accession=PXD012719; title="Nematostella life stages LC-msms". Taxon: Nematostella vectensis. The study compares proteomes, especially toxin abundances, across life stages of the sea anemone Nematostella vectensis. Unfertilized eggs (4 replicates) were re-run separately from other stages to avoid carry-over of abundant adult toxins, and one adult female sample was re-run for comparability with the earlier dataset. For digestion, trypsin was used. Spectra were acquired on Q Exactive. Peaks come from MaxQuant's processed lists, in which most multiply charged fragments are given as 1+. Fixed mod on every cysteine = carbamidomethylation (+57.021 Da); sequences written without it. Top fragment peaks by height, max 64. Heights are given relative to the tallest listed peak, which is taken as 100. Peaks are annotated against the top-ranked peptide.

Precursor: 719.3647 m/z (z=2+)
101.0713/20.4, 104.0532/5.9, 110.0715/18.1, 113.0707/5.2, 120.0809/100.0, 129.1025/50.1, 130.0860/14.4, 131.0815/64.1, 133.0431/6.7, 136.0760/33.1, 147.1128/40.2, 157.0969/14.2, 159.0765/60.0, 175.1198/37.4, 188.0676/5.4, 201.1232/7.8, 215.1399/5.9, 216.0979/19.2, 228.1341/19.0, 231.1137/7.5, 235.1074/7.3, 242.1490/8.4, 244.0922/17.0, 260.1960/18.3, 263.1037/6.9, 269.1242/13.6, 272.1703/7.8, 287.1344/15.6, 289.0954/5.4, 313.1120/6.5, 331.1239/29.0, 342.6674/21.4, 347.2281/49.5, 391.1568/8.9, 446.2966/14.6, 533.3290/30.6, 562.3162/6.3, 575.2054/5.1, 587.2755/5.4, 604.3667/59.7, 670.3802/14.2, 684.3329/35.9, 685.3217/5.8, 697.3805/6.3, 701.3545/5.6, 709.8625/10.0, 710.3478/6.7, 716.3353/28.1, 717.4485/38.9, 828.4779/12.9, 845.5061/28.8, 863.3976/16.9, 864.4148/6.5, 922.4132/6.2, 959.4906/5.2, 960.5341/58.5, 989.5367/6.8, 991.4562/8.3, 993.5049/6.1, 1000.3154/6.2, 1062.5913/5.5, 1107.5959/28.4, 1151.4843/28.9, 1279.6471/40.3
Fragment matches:
101.0713  immonium Q
120.0809  immonium F
129.1025  y1-H2O
130.0860  y1-NH3
131.0815  a2
147.1128  y1
159.0765  b2
201.1232  internal SL
216.0979  b3
235.1074  internal DF-CO
242.1490  internal QL
244.0922  internal DQ
260.1960  y2
263.1037  internal DF
313.1120  b4-H2O
331.1239  b4
347.2281  y3
446.2966  y4
533.3290  y5
575.2054  b6-H2O
604.3667  y6
717.4485  y7
828.4779  y8-NH3
845.5061  y8
960.5341  y9
1107.5959  y10
1279.6471  y12
Assignment: SAGDFDQLASVSLK
Reliability: near certain, 99%
PTMs: none | Chemical formula: C62H100N16O23 | Precursor mass error: +0.1 ppm | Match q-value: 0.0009 | Source protein: Peptidase M16 C-terminal domain-containing protein (NEMVEDRAFT_v1g246739, A7SQB7) | Position in protein: 659-672 | Species: Nematostella vectensis | Specificity: one end was not made by the enzyme